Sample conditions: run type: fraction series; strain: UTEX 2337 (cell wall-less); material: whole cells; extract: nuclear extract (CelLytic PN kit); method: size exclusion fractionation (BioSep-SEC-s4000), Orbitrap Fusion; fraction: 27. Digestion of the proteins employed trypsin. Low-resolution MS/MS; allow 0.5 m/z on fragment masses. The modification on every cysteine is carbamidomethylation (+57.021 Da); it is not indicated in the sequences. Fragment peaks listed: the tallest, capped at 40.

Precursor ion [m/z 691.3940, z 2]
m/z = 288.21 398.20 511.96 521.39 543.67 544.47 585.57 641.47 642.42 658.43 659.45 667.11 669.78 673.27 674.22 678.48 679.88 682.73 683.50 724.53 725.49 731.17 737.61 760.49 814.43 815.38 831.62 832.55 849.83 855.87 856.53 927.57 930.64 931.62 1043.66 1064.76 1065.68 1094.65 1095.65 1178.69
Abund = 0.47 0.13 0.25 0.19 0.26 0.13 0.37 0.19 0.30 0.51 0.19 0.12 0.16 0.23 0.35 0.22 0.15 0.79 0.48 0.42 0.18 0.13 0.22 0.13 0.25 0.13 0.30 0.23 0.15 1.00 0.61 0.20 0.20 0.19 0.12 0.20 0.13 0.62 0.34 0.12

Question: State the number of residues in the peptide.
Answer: Peptide length = 12 residues.

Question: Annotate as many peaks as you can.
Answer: y9-H2O++ = 511.96, y10++ = 585.57, y6 = 658.43, y6 iso1 = 659.45, precursor-H2O++ = 682.73, b6 = 724.53, b6 iso1 = 725.49, y7 = 814.43, y7 iso1 = 815.38, y8 = 927.57, b9 = 1064.76, b9 iso1 = 1065.68, b10 = 1178.69

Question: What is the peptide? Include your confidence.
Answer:
1. VLELLRPNENGK (confidence 99%)

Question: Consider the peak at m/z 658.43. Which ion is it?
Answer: The identity of the m/z 658.43 peak is y6: the last 6 residues (PNENGK), charge 1+.

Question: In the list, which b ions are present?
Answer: b6, b9 and b10.